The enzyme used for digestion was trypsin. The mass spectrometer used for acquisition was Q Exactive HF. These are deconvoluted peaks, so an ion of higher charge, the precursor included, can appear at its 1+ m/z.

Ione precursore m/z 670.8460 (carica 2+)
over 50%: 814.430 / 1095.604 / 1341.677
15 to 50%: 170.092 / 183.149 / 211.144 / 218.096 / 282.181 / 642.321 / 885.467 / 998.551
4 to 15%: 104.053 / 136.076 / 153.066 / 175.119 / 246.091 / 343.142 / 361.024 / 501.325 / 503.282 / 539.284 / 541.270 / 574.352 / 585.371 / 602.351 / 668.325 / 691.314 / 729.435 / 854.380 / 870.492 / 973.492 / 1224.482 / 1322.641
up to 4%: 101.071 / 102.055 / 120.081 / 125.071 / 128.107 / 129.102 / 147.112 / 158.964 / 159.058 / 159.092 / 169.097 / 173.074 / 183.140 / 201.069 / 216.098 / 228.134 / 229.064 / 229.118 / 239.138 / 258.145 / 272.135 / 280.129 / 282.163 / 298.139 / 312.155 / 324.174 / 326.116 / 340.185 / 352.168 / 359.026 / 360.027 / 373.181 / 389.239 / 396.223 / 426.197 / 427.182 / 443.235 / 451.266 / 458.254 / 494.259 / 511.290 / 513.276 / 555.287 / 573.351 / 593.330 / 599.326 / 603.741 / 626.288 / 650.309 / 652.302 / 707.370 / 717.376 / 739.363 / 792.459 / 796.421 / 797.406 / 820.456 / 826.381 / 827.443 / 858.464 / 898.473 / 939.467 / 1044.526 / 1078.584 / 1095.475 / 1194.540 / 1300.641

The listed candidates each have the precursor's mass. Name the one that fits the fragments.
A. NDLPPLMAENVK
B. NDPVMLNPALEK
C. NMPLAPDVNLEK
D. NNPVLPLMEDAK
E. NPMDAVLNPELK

Choice C, NMPLAPDVNLEK. b and y ions matched: 2 for A, 4 for B, 12 for C, 1 for D and 4 for E.

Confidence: firm
Identified fragments: 147.11 [y1+], 389.24 [y3+], 503.28 [y4+], 602.35 [y5+], 717.38 [y6+], 814.43 [y7+], 885.47 [y8+], 443.24 [y8++], 998.55 [y9+], 1095.60 [y10+], 246.09 [b2+], 343.14 [b3+], 129.10 [y1-H2O+], 258.15 [y2-H2O+], 796.42 [y7-H2O+], 797.41 [y7-NH3+], 1078.58 [y10-NH3+], 229.06 [b2-NH3+], 326.12 [b3-NH3+], 218.10 [a2+], 282.18 [internal PLA], 312.16 [internal PDV], 426.20 [internal PDVN], 494.26 [internal PLAPD], 539.28 [internal PDVNL], 593.33 [internal PLAPDV], 668.33 [internal PDVNLE], 102.06 [imm(E)], 104.05 [imm(M)]